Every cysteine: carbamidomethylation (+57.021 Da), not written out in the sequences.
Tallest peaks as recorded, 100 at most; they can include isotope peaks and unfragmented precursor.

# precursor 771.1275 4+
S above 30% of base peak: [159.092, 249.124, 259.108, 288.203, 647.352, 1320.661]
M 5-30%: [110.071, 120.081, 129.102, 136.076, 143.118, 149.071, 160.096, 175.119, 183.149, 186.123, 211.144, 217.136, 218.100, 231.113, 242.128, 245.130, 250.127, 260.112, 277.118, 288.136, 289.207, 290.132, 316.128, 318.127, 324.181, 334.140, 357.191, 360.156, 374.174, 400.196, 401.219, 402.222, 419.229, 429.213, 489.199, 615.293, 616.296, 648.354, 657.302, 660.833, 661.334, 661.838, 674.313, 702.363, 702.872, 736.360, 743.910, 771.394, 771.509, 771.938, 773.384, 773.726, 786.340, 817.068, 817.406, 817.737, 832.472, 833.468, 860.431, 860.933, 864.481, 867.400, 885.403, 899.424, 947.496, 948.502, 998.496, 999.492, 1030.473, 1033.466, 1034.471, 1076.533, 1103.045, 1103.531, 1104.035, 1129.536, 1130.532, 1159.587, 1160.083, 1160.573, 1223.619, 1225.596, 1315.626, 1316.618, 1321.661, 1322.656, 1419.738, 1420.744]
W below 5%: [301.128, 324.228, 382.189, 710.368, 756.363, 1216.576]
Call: EFGIWMLEENLHYVPFEDGKPFDLR
Confidence in the match: 99%
Mods: none
Molecular formula: C145H205N33O40S
Monoisotopic mass: 3080.4742 Da
Mass error: +2.2 ppm
Share of listed intensity explained: 69%
Neutral mass: 3080.481 Da
Ion assignments:
H immonium: 110.071
F immonium: 120.081
Y immonium: 136.076
W immonium: 159.092
W immonium isotope: 160.096
y(1): 175.119
GK internal: 186.123
ML-CO internal: 217.136
ML internal: 245.130
a(2): 249.124
a(2) isotope: 250.127
b(2)-H2O: 259.108
b(2)-H2O isotope: 260.112
b(2): 277.118
y(2): 288.203
y(2) isotope: 289.207
WM-CO internal: 290.132
HY internal: 301.128
b(3)-H2O: 316.128
WM internal: 318.127
y(5) 2+: 324.181
b(3): 334.140
GIW internal: 357.191
PFD internal: 360.156
MLE internal: 374.174
HYV internal: 400.196
b(4)-H2O: 429.213
PFED internal: 489.199
b(5)-H2O: 615.293
b(5)-H2O isotope: 616.296
y(5): 647.352
y(5) isotope: 648.354
y(11) 2+: 660.833
y(11) 2+ isotope: 661.334
y(11) 2+ 2nd isotope: 661.838
PFEDGK internal: 674.313
y(12) 2+: 710.368
y(19) 3+: 773.384
y(20) 3+: 817.068
y(20) 3+ isotope: 817.406
y(20) 3+ 2nd isotope: 817.737
y(7): 832.472
y(14) 2+: 860.431
y(14) 2+ isotope: 860.933
y(8): 947.496
y(8) isotope: 948.502
y(9): 1076.533
y(18) 2+: 1103.045
y(19) 2+: 1159.587
y(19) 2+ isotope: 1160.083
y(20)-NH3 2+: 1216.576
y(10): 1223.619
y(11): 1320.661
y(11) isotope: 1321.661
y(11) 2nd isotope: 1322.656
y(12): 1419.738
y(12) isotope: 1420.744

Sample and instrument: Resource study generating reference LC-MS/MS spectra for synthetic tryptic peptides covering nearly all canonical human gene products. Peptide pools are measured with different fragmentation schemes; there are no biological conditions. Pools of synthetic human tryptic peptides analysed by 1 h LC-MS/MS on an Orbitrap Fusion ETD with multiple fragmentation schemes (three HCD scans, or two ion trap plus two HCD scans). Fragmentation: HCD. The peptides are synthetic standards.